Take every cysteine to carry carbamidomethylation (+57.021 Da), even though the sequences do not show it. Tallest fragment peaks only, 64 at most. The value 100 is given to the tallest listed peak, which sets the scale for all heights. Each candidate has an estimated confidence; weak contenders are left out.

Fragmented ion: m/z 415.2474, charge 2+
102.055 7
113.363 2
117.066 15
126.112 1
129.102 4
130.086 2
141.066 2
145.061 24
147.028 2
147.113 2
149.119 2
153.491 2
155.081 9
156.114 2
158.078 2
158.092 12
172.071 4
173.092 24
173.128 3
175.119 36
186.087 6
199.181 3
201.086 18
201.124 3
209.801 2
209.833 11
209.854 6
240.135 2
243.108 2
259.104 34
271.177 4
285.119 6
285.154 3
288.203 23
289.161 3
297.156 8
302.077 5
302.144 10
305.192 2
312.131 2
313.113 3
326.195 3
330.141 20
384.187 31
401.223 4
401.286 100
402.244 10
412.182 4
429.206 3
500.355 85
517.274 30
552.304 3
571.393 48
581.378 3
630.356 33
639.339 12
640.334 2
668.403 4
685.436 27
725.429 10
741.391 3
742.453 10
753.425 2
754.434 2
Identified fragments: a2 at 117.066 | b2 at 145.061 | y1-NH3 at 158.092 | int(GN) at 172.071 | y1 at 175.119 | int(NA) at 186.087 | int(GNA) at 243.108 | b3 at 259.104 | y2-NH3 at 271.177 | int(NAV) at 285.154 | y2 at 288.203 | a4 at 302.144 | b4-H2O at 312.131 | b4-NH3 at 313.113 | b4 at 330.141 | y3 at 401.286 | b5-NH3 at 412.182 | b5 at 429.206 | y4 at 500.355 | y5 at 571.393 | y6-NH3 at 668.403 | y6 at 685.436 | y7-NH3 at 725.429 | y7 at 742.453
ID: SGNAVILR
Confidence in the match: 99%
Modified residues: none | Elemental formula: C35H64N12O11 | Bond coverage: 7 of 7 | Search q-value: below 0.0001 | Residues the ladder does not order: none

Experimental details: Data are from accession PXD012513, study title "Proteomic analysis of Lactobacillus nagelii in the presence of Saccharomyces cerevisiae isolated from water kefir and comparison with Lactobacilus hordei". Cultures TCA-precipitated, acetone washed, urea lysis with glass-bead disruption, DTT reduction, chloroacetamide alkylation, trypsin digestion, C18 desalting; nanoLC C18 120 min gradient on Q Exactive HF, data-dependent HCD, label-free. Conditions of this sample: organism: Liquorilactobacillus hordei; strain: TMW 1.1822; material: whole culture cells; treatment: none (single culture); time: 10 hour; medium: water kefir medium. Enzymatic digestion was performed using trypsin. Acquisition details: instrument Q Exactive HF, fragmentation HCD.